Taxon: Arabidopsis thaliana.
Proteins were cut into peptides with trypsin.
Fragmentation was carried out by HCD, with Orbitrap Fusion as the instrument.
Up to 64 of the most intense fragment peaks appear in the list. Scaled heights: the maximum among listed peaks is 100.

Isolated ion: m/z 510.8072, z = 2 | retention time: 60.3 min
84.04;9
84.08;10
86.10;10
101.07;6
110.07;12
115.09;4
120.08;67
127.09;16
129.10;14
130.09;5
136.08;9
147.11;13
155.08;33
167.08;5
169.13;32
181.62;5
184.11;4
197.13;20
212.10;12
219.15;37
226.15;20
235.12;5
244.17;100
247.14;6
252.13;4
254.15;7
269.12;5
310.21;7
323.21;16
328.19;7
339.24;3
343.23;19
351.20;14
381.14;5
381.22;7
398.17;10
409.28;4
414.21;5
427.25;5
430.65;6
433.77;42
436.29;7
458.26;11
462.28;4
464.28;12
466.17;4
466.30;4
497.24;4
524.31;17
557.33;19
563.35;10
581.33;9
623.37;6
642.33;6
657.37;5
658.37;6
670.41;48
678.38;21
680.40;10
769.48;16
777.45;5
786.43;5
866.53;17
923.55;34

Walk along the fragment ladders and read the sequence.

Precursor record: m/z 510.8072 | charge 2+ | neutral mass 1019.600 Da.

The y series goes from the C-terminus, and its starting value is water plus a proton (19.018):
y1 147.11: +128.09 = K
y2 244.17: +97.06 = P
y3 343.23: +99.06 = V
y4 458.26: +115.03 = D
y5 557.33: +99.07 = V
y6 670.41: +113.08 = L/I
y7 769.48: +99.07 = V
y8 866.53: +97.05 = P
y9 923.55: +57.02 = G
From the last y ion to the whole peptide (MH+): 97.06 = P

Series: b; read from: N-terminus; start: a proton (1.007):
b2 155.08: +154.07 = tentatively G + P, order unknown
b3 252.13: +97.05 = P
b4 351.20: +99.07 = V
b5 464.28: +113.08 = L/I
b6 563.35: +99.07 = V
b7 678.38: +115.03 = D
b8 777.45: +99.07 = V
Mass difference, last b ion to MH+ minus H2O: 225.15 = tentatively K + P, order unknown

The matching sequence is PGPVLVDVPK, which has a calculated mass of 1019.602 Da. The masses do not tell L from I, so that choice is not read from the ladders.

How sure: 99%
Assigned peaks:
m/z 147.11: y1
m/z 244.17: y2
m/z 343.23: y3
m/z 458.26: y4
m/z 557.33: y5
m/z 670.41: y6
m/z 769.48: y7
m/z 866.53: y8
m/z 433.77: y8(2+)
m/z 923.55: y9
m/z 462.28: y9(2+)
m/z 155.08: b2
m/z 252.13: b3
m/z 351.20: b4
m/z 464.28: b5
m/z 563.35: b6
m/z 678.38: b7
m/z 777.45: b8
m/z 129.10: y1-H2O
m/z 130.09: y1-NH3
m/z 226.15: y2-H2O
m/z 127.09: a2
m/z 323.21: a4
m/z 436.29: a5
m/z 169.13: int(PV-CO)
m/z 197.13: int(PV)
m/z 254.15: int(GPV)
m/z 310.21: int(PVL)
m/z 328.19: int(LVD)
m/z 409.28: int(PVLV)
m/z 427.25: int(VLVD)
m/z 524.31: int(PVLVD)
m/z 623.37: int(PVLVDV)
m/z 84.08: immonium K-NH3
m/z 86.10: immonium L/I